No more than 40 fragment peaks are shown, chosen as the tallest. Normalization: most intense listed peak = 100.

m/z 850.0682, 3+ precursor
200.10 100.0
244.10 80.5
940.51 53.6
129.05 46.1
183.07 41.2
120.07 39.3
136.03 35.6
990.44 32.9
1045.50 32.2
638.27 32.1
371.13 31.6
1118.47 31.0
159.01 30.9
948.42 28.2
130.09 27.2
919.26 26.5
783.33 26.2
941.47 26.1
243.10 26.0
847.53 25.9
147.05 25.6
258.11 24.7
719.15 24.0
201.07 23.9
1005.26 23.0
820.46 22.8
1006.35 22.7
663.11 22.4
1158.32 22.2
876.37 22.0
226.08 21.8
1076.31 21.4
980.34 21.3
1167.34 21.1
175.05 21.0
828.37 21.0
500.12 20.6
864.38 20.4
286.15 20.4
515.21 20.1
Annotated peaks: y1+ at 147.05, y2+ at 244.10, y6+ at 820.46, y7+ at 948.42, y13++ at 783.33, y14++ at 847.53, y15++ at 940.51, y16++ at 990.44, y18++ at 1118.47, b2+ at 200.10, y1-H2O+ at 129.05, y2-H2O+ at 226.08, b2-NH3+ at 183.07, F immonium at 120.07, W immonium at 159.01
Likeliest peptide: AQLEQVWEESDGLDKNEFE(+57.02)PK [0.35] / AQLEQVWEESDGLDKNE(+57.02)FEPK [0.35]
Too few site-determining ions to place the modification firmly.
Observed mass: 2547.183 Da

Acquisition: Sample origin: Exaiptasia diaphana. Sample details: material: host tissue fraction (symbionts removed). Protease for the digest: trypsin. Recorded with HCD fragmentation (instrument: Orbitrap Fusion Lumos). MS2 resolution: low (0.5 m/z tolerance).